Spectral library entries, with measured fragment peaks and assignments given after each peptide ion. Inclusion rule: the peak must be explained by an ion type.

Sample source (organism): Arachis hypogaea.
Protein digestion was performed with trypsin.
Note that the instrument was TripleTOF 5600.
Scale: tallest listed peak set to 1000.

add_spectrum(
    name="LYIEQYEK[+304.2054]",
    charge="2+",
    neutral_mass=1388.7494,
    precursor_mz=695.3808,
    MZ=[136.076, 249.158, 277.151, 362.240, 451.310, 562.344, 580.356, 743.432, 854.440, 982.514, 1000.532],
    abundance=[483, 725, 514, 209, 1000, 152, 165, 466, 210, 208, 255],
    label=["imm Y", "a2", "b2", "a3", "y1", "y2-H2O", "y2", "y3", "y4-NH3", "y5-H2O", "y5"]
)
Estimated probability: 98%

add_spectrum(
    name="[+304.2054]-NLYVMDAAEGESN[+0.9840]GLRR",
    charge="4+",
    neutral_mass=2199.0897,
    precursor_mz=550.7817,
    MZ=[136.076, 175.119, 305.212, 419.250, 501.331, 504.347, 532.340, 695.396, 703.826, 1160.564, 1275.600, 1505.717],
    abundance=[1000, 350, 360, 704, 136, 283, 350, 239, 121, 194, 121, 215],
    label=["imm Y", "y1", "tag ion", "b1", "y4", "a2", "b2", "b3", "y13++", "y11", "y12", "y14"]
)
Estimated probability: 85%

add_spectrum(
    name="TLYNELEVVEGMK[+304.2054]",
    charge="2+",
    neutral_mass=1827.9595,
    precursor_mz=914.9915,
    MZ=[136.077, 187.141, 407.154, 451.317, 475.217, 582.350, 621.283, 639.380, 768.419, 867.486, 945.456, 962.492, 966.558, 1095.591, 1208.667, 1319.708],
    abundance=[410, 164, 293, 1000, 196, 277, 179, 688, 457, 662, 171, 216, 589, 312, 422, 242],
    label=["imm Y", "a2", "int. YNE", "y1", "b4-NH3", "y2", "b5", "y3", "y4", "y5", "b8-NH3", "b8", "y6", "y7", "y8", "y9-H2O"]
)
Estimated probability: 99%

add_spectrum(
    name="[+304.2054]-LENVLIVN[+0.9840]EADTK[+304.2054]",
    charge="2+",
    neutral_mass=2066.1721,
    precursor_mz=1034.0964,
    MZ=[418.291, 451.321, 547.347, 552.362, 661.387, 667.386, 732.463, 738.441, 760.458, 867.464, 873.539, 982.508, 986.619, 1081.572, 1085.679, 1194.660, 1307.754, 1400.788],
    abundance=[1000, 603, 366, 798, 785, 332, 264, 408, 905, 769, 737, 991, 737, 435, 507, 339, 964, 728],
    label=["b1", "y1", "b2", "y2", "b3", "y3", "a4", "y4", "b4", "y5", "b5", "y6", "b6", "y7", "b7", "y8", "y9", "b10"]
)
Estimated probability: 98%